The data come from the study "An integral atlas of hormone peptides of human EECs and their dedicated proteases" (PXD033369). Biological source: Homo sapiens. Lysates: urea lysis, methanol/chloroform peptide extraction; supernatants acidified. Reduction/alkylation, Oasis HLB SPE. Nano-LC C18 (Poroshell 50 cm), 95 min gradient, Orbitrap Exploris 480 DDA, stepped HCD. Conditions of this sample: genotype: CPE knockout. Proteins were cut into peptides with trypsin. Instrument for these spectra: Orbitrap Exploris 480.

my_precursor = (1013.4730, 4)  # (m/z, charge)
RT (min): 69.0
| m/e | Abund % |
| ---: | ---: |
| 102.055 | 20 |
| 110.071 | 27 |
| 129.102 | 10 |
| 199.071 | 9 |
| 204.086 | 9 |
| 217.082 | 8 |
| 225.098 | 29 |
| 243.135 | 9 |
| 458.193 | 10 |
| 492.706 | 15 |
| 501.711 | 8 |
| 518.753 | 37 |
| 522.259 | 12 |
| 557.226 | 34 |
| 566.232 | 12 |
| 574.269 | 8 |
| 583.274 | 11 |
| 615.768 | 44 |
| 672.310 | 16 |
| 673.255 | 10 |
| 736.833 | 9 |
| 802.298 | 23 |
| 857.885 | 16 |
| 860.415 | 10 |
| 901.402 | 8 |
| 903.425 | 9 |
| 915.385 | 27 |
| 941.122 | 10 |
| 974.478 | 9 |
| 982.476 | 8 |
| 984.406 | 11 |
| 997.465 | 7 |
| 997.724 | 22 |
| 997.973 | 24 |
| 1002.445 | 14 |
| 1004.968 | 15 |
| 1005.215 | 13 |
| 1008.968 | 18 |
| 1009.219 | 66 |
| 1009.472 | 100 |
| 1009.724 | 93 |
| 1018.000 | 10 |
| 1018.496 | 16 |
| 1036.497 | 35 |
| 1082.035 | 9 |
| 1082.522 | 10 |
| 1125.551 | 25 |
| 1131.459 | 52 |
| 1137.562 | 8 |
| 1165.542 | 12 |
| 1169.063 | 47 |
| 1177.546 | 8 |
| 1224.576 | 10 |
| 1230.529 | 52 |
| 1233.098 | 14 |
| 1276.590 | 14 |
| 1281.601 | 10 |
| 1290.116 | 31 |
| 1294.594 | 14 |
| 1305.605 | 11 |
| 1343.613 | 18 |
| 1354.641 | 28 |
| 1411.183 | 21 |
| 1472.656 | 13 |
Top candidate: HSGFEDELSEVLENQSSQAELKEAVEEPSSKDVM[Oxidation]EK, 0.99
Elemental formula: C169H268N44O69S; Explained intensity: 86%; Cleavages seen: 19 of 35; Protein: Chromogranin-A (CHGA, P10645); Position in protein: 97-132; Species: Homo sapiens; Measured neutral mass: 4049.863 Da; Residues the ladder does not order: H1-S2, G3-D6, E20-V25, P28-D32, V33-K36
Marked peaks: 102.06 imm. E, 110.07 imm. H, 129.10 y1-H2O, 199.07 int(SE-H2O), 217.08 int(SE), 225.10 b2, 243.14 int(EL), 458.19 b8++, 492.71 b9-H2O++, 501.71 b9++, 518.75 y9++, 522.26 y4, 557.23 b10-H2O++, 566.23 b10++, 574.27 y10-H2O++, 583.27 y10++, 615.77 b11++, 672.31 b12++, 673.26 b6, 736.83 b13++, 802.30 b7, 857.89 b15++, 860.42 y23+++, 901.40 b16++, 903.43 y24+++, 915.39 b8, 941.12 y25+++, 982.48 y17++, 984.41 b9-H2O, 997.47 precursor-CH4SO++++, 997.72 precursor-CH4SO++++ M+1, 997.97 precursor-CH4SO++++ M+2, 1008.97 precursor-H2O++++, 1009.22 precursor-NH3++++, 1009.47 y18-NH3++, 1018.00 y18++, 1018.50 y9-H2O, 1036.50 y9, 1082.04 y19++, 1125.55 y20++, 1131.46 b10, 1165.54 y10, 1169.06 y21++, 1224.58 y22-NH3++, 1230.53 b11, 1233.10 y22++, 1276.59 y11-H2O, 1281.60 y23-NH3++, 1290.12 y23++, 1294.59 y11, 1343.61 b12, 1354.64 y24++, 1411.18 y25++, 1472.66 b13